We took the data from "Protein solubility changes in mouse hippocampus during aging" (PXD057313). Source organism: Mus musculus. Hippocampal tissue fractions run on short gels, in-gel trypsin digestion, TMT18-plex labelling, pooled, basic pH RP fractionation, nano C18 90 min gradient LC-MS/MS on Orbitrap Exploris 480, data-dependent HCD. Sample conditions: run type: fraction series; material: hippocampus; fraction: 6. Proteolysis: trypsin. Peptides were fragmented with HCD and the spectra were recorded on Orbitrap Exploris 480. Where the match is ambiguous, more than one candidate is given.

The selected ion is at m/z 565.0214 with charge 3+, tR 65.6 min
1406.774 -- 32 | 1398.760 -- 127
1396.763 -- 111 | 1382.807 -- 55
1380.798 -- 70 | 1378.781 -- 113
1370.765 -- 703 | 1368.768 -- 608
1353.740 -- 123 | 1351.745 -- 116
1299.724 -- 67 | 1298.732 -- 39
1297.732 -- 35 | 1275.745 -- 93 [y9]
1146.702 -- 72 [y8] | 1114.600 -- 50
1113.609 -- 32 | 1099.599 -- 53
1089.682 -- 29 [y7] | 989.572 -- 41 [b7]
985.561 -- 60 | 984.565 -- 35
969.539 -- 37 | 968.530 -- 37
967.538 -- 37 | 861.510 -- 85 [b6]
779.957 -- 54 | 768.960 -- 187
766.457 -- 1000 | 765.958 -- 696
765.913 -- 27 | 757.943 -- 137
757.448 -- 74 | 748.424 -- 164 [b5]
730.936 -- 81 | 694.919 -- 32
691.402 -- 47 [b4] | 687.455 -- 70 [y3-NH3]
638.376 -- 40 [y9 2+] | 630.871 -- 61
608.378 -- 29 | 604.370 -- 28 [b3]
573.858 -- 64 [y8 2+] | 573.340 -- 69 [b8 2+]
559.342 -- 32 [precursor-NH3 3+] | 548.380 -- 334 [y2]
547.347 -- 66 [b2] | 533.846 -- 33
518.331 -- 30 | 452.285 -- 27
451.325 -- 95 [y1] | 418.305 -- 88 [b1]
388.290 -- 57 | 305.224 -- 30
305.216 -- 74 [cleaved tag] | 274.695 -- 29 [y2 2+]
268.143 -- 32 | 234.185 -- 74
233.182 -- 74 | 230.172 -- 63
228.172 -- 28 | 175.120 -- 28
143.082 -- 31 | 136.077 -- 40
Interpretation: [+304.2071]-LEGSGLQRPK[+304.2071], probable, 90%
Formula: C62[13C]14H131N17[15N]4O21
Calculated monoisotopic mass: 1692.0179 Da
Precursor mass error: +14.4 ppm
Share of listed intensity explained: 22%
Bond coverage: 9 of 9
Protein: Protein-glutamine gamma-glutamyltransferase K (Tgm1, Q9JLF6)
Protein positions: 727-736
Species: Mus musculus
Precursor neutral mass: 1692.042 Da
Residues the ladder does not order: none